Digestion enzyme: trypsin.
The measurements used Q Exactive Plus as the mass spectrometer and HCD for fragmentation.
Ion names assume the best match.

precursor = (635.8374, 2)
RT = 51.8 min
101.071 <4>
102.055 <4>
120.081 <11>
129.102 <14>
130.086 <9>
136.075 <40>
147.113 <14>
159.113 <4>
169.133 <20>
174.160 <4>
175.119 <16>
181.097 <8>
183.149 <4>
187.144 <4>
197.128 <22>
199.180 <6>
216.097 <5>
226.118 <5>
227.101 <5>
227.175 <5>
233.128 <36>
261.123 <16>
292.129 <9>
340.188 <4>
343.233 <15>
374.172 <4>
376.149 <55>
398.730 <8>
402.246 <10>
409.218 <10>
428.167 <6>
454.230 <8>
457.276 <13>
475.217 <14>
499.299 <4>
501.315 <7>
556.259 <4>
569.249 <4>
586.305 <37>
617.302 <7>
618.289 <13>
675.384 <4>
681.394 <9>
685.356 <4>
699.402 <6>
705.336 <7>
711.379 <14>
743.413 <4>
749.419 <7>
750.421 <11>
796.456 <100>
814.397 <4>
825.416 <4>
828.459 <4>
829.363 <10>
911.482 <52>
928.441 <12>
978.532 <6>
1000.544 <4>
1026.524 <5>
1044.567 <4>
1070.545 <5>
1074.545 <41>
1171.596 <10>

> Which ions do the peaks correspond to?
* 102.055 = Imm-E
* 129.102 = y_1-H2O
* 130.086 = y_1-NH3
* 136.075 = Imm-Y
* 147.113 = y_1
* 169.133 = a_2
* 197.128 = b_2
* 233.128 = int(PY-CO)
* 261.123 = int(PY)
* 340.188 = int(PIE)
* 343.233 = y_3
* 376.149 = int(PYD)
* 398.730 = y_7 2+
* 454.230 = int(PIEN)
* 457.276 = y_4
* 475.217 = b_4
* 586.305 = y_10 2+
* 681.394 = y_6-H2O
* 685.356 = b_6
* 699.402 = y_6
* 796.456 = y_7
* 814.397 = b_7
* 911.482 = y_8
* 928.441 = b_8
* 1074.545 = y_9
* 1171.596 = y_10

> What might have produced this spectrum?
VPYDPIENPVK (confidence 99%)